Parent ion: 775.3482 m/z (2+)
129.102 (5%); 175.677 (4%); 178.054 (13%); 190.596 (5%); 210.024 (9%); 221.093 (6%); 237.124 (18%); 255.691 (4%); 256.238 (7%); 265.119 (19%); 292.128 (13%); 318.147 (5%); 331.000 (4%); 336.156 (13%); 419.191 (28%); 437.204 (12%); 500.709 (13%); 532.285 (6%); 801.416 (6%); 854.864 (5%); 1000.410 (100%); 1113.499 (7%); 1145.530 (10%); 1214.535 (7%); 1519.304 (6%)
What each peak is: {"237.124": "a2", "265.119": "b2", "318.147": "b3-H2O", "336.156": "b3", "419.191": "b4-H2O", "437.204": "b4", "500.709": "y8++", "1000.410": "y8", "1113.499": "y9", "1214.535": "y10"}
Interpretation: TYATIPC[+57.0215]SSPHC[+57.0215]R
Assignment confidence: very likely, 90%
Elemental formula: C64H100N20O21S2 | Calculated monoisotopic mass: 1548.6813 Da | Error: +0.3 ppm | Bond coverage: 4 of 12 | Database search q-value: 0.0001 | Neutral mass: 1548.682 Da

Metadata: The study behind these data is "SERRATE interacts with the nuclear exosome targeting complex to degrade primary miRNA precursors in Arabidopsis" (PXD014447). Taxonomy: Arabidopsis thaliana. Flowers ground in liquid nitrogen, lysed, anti-GFP or anti-FLAG magnetic microbead IP (μMACS), elution, trypsin digestion; nanoLC-MS/MS on EASY-nanoLC-1000 with Q Exactive Plus; Mascot/Proline, spectral counting. The digest was prepared with trypsin.